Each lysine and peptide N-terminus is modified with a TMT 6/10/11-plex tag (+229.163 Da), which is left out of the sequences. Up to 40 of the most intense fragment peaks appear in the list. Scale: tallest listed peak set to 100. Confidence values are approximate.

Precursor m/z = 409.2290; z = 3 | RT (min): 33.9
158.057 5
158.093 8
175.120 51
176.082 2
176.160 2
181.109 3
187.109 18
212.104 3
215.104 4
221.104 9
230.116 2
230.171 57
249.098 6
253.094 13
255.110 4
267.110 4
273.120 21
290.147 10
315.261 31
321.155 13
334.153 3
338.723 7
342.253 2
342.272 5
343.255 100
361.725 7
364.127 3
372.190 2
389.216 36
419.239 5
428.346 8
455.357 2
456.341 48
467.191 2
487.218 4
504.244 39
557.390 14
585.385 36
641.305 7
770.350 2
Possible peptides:
1. LLEHDVDR (confidence 99%)
Modifications: only the fixed ones
Chemical formula: C50[13C]4H89N14[15N]O17
Intensity explained: 91%
Cleavages seen: 7 of 7
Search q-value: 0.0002
Neutral mass: 1224.665 Da
Residues the ladder does not order: none
Identified fragments:
158.057 5 ?
158.093 8 y1-NH3
175.120 51 y1
176.082 2 ?
176.160 2 ?
181.109 3 ?
187.109 18 int. DV-CO
212.104 3 ?
215.104 4 int. DV
221.104 9 ?
230.116 2 ?
230.171 57 tag ion
249.098 6 int. EH-H2O
253.094 13 int. HD
255.110 4 ?
267.110 4 int. EH
273.120 21 y2-NH3
290.147 10 y2
315.261 31 a1
321.155 13 y5^2+
334.153 3 ?
338.723 7 ?
342.253 2 ?
342.272 5 ?
343.255 100 b1
361.725 7 b4^2+
364.127 3 ?
372.190 2 y3-NH3
389.216 36 y3
419.239 5 b5^2+
428.346 8 a2
455.357 2 ?
456.341 48 b2
467.191 2 int. HDVD
487.218 4 y4-NH3
504.244 39 y4
557.390 14 a3
585.385 36 b3
641.305 7 y5
770.350 2 y6

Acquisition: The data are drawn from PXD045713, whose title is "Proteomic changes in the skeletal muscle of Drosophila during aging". The material is from Drosophila melanogaster. Experimental condition: run type: fraction series; strain: w1118; material: thorax (skeletal muscle), male; mixed conditions: age 1 week and 8 weeks; fraction: 10. The digest was prepared with trypsin. Instrument: Orbitrap Fusion (fragmentation by HCD).